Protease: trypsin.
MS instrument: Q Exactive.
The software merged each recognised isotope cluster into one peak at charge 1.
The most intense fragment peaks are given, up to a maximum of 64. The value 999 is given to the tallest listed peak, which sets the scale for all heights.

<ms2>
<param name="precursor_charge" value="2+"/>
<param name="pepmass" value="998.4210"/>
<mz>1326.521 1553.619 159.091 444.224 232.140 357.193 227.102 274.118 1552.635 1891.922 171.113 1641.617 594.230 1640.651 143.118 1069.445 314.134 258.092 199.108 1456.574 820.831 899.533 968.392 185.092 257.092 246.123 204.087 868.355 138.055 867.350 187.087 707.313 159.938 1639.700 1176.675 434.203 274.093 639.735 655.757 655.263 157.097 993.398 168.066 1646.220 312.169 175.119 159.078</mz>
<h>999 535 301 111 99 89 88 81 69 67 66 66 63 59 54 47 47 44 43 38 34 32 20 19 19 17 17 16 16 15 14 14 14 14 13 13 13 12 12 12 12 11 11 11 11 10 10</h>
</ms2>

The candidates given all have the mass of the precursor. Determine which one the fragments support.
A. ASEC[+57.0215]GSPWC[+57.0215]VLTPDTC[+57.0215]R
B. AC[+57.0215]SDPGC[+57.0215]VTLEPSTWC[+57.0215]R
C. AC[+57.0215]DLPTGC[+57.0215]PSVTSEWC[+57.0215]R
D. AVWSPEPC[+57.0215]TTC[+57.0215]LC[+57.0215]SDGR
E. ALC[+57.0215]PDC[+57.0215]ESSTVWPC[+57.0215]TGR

Chosen: D (AVWSPEPC[+57.0215]TTC[+57.0215]LC[+57.0215]SDGR). Matches (b and y ions) = 2 for A, 1 for B, 1 for C, 12 for D and 2 for E.

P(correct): 99%
Fragment annotation: 143.118 is a2; 157.097 is int SP-28; 159.091 is imm(W); 171.113 is b2; 175.119 is y1; 185.092 is int SP; 199.108 is int PE-28; 227.102 is int PE; 232.140 is y2; 246.123 is int WS-28; 258.092 is int PC[+57.0215]; 274.118 is int WS; 314.134 is int SPE; 357.193 is b3; 434.203 is y4; 444.224 is b4; 594.230 is y5; 707.313 is y6; 867.350 is y7; 868.355 is y7 M+1; 968.392 is y8; 1069.445 is y9; 1326.521 is y11